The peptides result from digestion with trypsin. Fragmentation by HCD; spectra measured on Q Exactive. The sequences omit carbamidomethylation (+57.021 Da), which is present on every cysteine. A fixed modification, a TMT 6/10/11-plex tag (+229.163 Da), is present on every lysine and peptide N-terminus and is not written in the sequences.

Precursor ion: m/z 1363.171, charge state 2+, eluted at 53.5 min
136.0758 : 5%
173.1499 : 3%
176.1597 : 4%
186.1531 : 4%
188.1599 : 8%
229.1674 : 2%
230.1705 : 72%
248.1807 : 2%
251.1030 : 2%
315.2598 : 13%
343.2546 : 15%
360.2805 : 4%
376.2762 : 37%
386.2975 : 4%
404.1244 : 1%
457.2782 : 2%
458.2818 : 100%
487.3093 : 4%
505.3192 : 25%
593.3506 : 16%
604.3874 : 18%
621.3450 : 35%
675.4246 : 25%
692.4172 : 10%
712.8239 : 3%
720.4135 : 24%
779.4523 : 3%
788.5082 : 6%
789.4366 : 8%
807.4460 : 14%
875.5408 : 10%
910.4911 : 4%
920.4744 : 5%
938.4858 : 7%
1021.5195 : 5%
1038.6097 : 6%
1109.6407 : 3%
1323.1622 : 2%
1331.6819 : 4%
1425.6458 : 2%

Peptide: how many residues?
Peptide length = 19 residues.

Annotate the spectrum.
b_2 458.2818
tag ion 230.1705
y_1 376.2762
b_3 621.3450
y_4 675.4246
y_2 505.3192
b_4 720.4135
y_3 604.3874
a_3 593.3506
b_1 343.2546
b_5 807.4460
a_1 315.2598
a_4 692.4172
y_6 875.5408
b_5-H2O 789.4366
b_6 938.4858
y_5 788.5082
y_7 1038.6097
b_7-CH4SO 1021.5195
b_6-H2O 920.4744
imm(Y) 136.0758
y_2-H2O 487.3093
a_6 910.4911
y_8 1109.6407
a_5 779.4523
internal YS 251.1030
internal CNE 404.1244

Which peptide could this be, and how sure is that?
LDYVSMM[+15.9949]CNEQAYSIAVEK
Confidence: high

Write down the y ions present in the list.
y1, y2, y3, y4, y5, y6, y7 and y8.

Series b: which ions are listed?
b1, b2, b3, b4, b5 and b6.

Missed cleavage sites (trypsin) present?
Missed sites: 0.